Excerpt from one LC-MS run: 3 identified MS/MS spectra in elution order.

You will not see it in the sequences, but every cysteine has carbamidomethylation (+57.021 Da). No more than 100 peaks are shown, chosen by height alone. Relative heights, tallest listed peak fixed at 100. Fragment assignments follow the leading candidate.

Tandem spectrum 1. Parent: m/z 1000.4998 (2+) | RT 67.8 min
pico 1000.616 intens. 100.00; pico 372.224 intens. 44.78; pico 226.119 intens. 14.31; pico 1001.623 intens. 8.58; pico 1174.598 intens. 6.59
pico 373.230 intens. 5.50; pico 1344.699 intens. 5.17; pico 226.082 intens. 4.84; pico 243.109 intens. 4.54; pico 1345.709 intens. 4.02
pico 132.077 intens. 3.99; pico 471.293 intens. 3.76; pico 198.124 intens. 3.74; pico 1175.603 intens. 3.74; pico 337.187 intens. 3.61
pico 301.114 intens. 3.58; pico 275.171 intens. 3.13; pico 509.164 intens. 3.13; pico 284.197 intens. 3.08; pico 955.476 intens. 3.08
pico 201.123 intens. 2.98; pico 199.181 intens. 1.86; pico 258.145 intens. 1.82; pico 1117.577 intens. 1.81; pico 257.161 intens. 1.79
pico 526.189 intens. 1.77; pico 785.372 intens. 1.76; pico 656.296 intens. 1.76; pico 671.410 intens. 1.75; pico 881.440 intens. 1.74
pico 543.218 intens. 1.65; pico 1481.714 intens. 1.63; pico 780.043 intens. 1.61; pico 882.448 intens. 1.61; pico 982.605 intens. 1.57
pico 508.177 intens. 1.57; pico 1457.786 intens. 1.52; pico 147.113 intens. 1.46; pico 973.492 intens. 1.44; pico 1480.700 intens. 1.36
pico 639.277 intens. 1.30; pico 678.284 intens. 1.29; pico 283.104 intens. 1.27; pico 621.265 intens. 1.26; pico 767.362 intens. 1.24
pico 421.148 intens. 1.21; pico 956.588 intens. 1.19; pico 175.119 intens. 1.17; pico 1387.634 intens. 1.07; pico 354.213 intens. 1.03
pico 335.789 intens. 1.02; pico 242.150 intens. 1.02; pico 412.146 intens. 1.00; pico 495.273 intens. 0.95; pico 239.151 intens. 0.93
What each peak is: y1 at 147.113, y2 at 275.171, y3 at 372.224, y4 at 471.293, y6 at 671.410, y10 at 1117.577, y11 at 1174.598, y13 at 1344.699, y14 at 1457.786, b2 at 243.109, b5 at 543.218, b6 at 656.296, y2-H2O at 257.161, y2-NH3 at 258.145, y3-H2O at 354.213, b2-NH3 at 226.082, b5-NH3 at 526.189, b6-NH3 at 639.277, PQ-CO internal at 198.124, SL internal at 201.123, PQ internal at 226.119, QL internal at 242.150, LGL internal at 284.197, QN(+0.98)G internal at 301.114, y3 iso1 at 373.230, y11 iso1 at 1175.603, y13 iso1 at 1345.709
Leading candidate: NQN(+0.98)GQLGLGTTEDSLVPQK
Match probability: 0.85
Formula: C83H138N24O33; Precursor mass error: -0.4 ppm; Bond coverage: 10 of 18; Species: Cajanus cajan; Residues the ladder does not order: N1-Q2, N3-Q5, G7-L8, T10-D13, S14-L15

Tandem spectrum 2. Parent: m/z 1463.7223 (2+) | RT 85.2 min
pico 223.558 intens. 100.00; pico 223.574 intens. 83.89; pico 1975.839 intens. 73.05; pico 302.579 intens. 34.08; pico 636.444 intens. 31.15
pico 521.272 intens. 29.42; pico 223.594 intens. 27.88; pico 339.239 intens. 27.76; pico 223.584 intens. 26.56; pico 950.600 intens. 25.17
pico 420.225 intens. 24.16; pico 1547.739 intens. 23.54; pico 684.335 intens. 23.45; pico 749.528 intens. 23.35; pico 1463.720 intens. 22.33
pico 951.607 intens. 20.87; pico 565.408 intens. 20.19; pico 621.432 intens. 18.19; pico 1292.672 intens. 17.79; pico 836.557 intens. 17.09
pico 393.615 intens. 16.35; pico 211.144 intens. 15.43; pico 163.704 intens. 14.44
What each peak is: y3 at 420.225, y4 at 521.272, y5 at 684.335, b3 at 339.239, b5 at 565.408, b6 at 636.444, b7 at 749.528, b8 at 836.557, b9 at 950.600, PLILAL internal at 621.432, b9 iso1 at 951.607
Leading candidate: KPLILALSNPTSQSECTAEEAYTWSK picked at isotope +2
Match probability: 0.90
Formula: C128H202N32O44S; Bond coverage: 9 of 25; Species: Cajanus cajan; Residues the ladder does not order: K1-L3, P10-A21, W24-K26

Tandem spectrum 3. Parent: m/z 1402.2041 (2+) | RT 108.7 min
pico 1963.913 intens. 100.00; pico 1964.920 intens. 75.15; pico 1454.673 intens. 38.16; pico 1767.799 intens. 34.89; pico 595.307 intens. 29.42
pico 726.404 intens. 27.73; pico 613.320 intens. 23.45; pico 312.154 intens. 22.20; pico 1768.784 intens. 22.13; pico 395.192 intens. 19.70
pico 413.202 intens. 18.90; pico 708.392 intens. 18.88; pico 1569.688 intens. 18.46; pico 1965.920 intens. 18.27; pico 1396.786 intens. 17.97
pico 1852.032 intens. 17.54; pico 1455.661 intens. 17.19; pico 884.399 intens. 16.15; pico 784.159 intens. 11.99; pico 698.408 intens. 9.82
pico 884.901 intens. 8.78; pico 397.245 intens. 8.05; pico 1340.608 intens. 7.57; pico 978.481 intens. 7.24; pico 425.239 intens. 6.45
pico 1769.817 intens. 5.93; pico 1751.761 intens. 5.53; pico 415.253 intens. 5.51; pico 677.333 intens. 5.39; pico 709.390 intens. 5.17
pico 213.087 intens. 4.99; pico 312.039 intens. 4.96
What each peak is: y6 at 677.333, y9 at 978.481, y13 at 1340.608, y14 at 1454.673, y15 at 1569.688, y17 at 1767.799, y17^2+ at 884.399, y19 at 1963.913, b4 at 425.239, b6 at 613.320, b7 at 726.404, b6-H2O at 595.307, b7-H2O at 708.392, a4 at 397.245, a7 at 698.408, PD internal at 213.087, PDV internal at 312.154, PDVT internal at 413.202, TSLI internal at 415.253, b7-H2O iso1 at 709.390, y17^2+ iso1 at 884.901, y19 iso1 at 1964.920, y19 iso2 at 1965.920
Leading candidate: LPDVTSLIPVPTN(+0.98)NTSSSPGFSFGNPR picked at isotope +1
Match probability: 0.85
Close rivals: LPDVTSLIPVPTNN(+0.98)TSSSPGFSFGNPR picked at isotope +1 0.05
Formula: C124H192N32O42; Bond coverage: 10 of 26; Species: Cajanus cajan; Residues the ladder does not order: L1-V4, T5-S6, P9-V10, P11-T12, T15-S18, P19-F21, S22-R27

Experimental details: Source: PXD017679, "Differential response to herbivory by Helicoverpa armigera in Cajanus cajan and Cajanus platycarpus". Sample: Cajanus cajan. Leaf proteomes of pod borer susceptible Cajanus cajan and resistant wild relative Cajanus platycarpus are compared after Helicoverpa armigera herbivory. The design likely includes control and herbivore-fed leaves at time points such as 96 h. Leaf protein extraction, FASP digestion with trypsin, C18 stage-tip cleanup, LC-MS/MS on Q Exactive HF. Conditions of this sample: material: leaf. Proteolytic enzyme: trypsin. Measurements were performed with Q Exactive HF as the instrument.